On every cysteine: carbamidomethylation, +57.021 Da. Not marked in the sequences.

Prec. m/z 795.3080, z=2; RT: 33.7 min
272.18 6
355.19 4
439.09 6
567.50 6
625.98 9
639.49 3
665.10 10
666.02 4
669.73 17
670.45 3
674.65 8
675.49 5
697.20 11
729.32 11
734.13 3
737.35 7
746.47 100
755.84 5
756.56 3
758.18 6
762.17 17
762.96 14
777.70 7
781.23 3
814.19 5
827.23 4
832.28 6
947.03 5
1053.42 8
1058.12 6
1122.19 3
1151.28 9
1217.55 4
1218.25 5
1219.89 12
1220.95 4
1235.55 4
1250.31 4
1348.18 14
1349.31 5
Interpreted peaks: 272.18 -> y2 +PR, 439.09 -> y3 +S(ph), 665.10 -> y5 +PE, 832.28 -> y6 +S(ph), 947.03 -> y7 +D, 1348.18 -> y10 +LCQ, 674.65 -> y10(2+), 355.19 -> b3 +IQL, 758.18 -> b6 +CQD, 1151.28 -> b9 +S(ph)PE, 734.13 -> y6-H3PO4, 814.19 -> y6-H2O, 1058.12 -> y8-NH3, 1218.25 -> y9-NH3, 1250.31 -> y10-H3PO4, 827.23 -> b7-H3PO4, 1053.42 -> b9-H3PO4, 625.98 -> b5-NH3 or y10-H3PO4(2+), 746.47 -> parent-H3PO4(2+), 666.02 -> y5 iso1, 1349.31 -> y10 iso1
Leading candidate: IQLCQDS(ph)PES(ph)PR
Confidence: very strong
PTMs: phosphorylation on S7 and phosphorylation on S10
Mass error: +1.3 ppm
Cleavages seen: 7 of 11
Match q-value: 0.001
Precursor neutral mass: 1588.601 Da
Order not shown by the fragments: I1-Q2, C4-Q5, P8-E9, P11-R12

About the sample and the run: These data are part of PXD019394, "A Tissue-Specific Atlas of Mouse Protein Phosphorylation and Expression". Sample from Mus musculus. Recorded for this sample: run type: fraction series; material: testis; extract: phosphopeptides, SCX-IMAC enrichment; fraction: 2. The protein sample was treated with trypsin for digestion. Data were collected with CID fragmentation on LTQ Orbitrap. Fragments were measured at unit resolution, so match them within 0.5 m/z.